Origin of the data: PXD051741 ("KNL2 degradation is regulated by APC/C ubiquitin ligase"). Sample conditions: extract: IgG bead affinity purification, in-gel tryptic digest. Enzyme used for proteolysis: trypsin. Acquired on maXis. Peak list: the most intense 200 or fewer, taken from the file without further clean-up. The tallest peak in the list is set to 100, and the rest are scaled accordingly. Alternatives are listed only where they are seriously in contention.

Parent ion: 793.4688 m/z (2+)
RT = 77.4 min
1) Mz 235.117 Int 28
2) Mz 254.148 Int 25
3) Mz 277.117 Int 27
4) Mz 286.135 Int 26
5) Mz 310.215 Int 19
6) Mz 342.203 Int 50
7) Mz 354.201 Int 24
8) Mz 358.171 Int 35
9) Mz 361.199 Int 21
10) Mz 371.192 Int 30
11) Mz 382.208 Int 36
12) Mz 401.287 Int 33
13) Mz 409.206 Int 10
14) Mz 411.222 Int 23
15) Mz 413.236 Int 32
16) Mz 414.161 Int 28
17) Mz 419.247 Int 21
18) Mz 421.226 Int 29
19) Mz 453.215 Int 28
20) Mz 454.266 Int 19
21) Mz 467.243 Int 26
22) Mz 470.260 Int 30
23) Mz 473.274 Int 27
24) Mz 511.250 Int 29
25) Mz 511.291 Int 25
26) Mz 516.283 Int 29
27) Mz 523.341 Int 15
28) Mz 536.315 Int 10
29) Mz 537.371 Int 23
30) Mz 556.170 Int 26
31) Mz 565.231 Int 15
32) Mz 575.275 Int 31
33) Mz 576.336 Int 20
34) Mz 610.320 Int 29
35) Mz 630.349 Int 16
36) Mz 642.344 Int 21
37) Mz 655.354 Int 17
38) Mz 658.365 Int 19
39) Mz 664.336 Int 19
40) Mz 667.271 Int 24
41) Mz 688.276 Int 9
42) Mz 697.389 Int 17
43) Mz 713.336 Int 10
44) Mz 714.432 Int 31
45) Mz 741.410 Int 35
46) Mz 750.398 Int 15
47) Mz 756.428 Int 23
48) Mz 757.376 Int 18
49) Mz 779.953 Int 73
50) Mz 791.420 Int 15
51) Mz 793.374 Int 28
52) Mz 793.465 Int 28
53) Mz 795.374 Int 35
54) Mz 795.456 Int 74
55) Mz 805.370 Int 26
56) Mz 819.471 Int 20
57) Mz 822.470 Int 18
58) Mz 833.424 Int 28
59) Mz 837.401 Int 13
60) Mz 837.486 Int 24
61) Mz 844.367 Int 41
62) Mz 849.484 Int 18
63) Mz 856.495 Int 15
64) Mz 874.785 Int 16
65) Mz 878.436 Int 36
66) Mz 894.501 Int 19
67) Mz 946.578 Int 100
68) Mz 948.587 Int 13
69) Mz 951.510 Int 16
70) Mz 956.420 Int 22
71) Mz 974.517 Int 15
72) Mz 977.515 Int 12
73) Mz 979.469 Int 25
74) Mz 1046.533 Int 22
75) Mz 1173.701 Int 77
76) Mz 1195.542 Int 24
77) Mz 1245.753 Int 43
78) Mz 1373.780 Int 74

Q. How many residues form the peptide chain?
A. Residues: 15.

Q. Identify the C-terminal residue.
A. R, arginine.

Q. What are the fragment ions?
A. 401.29: y3 | 946.58: y8 | 1173.70: y11 | 1373.78: y13 | 342.20: b3 | 413.24: b4 | 470.26: b5 | 741.41: b8 | 793.47: precursor^2+

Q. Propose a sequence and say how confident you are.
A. IVEAGGLTSLLMLLR (99%)

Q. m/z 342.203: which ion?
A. At m/z 342.203 the ion is b3, which denotes the first 3 residues (IVE), charge 1+.

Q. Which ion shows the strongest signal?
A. That's y8 at m/z 946.578, in other words the last 8 residues (TSLLMLLR), charge 1+.

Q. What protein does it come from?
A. Kinesin-like protein KIN-UB (KINUB, Q9LPC6), residues 673 to 687 (not unique: other genes encoding it, 2).